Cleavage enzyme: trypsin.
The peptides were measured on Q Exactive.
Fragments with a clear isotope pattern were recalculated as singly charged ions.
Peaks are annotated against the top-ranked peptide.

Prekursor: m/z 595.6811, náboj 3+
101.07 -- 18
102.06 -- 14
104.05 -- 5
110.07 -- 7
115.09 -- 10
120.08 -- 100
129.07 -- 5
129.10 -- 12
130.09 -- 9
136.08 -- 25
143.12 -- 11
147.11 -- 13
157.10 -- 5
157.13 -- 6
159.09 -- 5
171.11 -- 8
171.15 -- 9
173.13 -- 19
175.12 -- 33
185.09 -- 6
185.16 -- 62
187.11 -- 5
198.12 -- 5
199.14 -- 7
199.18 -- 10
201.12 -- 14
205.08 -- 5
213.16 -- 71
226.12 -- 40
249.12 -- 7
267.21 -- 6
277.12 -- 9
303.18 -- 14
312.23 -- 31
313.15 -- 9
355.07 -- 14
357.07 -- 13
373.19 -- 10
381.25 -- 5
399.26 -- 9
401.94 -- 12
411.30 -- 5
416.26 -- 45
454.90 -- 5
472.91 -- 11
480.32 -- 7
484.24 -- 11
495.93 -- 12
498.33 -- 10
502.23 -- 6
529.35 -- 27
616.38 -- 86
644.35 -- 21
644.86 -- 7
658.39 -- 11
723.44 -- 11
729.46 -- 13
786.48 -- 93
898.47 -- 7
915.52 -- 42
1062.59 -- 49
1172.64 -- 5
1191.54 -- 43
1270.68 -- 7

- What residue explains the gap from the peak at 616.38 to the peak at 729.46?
  Gap: 113.08 | Match: leucine or isoleucine (L/I) | Residue mass: 113.08

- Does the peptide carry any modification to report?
  No, nothing to report.

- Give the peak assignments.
  175.12: y1 +R
303.18: y2 +Q
416.26: y3 +L
529.35: y4 +L
616.38: y5 +S
729.46: y6 +L
786.48: y7 +G
915.52: y8 +E
1062.59: y9 +F
644.35: y11²⁺ +PQ
213.16: b2 +VL
312.23: b3 +V
411.30: b4 +V
498.33: b5 +S
723.44: b7 +PQ
1172.64: y10-H2O
1270.68: y11-NH3
480.32: b5-H2O
185.16: a2
143.12: GL-CO internal
157.10: SP-CO internal
171.11: GL internal
171.15: VV-CO internal
173.13: LS-CO internal
185.09: SP internal
187.11: VS internal
198.12: PQ-CO internal
199.14: VV internal
201.12: LS internal
226.12: PQ internal
249.12: FE-CO internal
277.12: FE internal
313.15: SPQ internal
373.19: PQF internal
399.26: LVVS internal
502.23: PQFE internal
101.07: Imm-Q
102.06: Imm-E
120.08: Imm-F

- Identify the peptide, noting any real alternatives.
  VLVVSPQFEGLSLLQR 0.99

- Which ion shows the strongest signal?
  Ion Imm-F is the peak at m/z 120.08: the immonium ion of phenylalanine.